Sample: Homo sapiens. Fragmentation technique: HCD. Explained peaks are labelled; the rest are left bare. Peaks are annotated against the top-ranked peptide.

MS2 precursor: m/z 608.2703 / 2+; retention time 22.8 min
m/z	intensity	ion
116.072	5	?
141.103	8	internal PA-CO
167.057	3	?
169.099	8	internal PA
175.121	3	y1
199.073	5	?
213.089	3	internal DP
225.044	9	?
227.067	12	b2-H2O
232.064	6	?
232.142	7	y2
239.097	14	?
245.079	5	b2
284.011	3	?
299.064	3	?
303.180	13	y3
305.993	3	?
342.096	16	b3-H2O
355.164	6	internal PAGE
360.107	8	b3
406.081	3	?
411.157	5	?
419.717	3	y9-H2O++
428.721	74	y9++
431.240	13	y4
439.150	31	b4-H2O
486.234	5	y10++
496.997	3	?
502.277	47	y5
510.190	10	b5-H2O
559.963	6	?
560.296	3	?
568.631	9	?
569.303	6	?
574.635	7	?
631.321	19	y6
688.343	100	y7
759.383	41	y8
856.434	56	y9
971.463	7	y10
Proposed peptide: EDDPAGEAQAGR - 99%
Precursor error: +8.0 ppm | Intensity explained: 84% | Protein match: RCC1 domain-containing protein 1 (RCCD1, A6NED2) | Protein's organism: Homo sapiens | Measured neutral mass: 1214.526 Da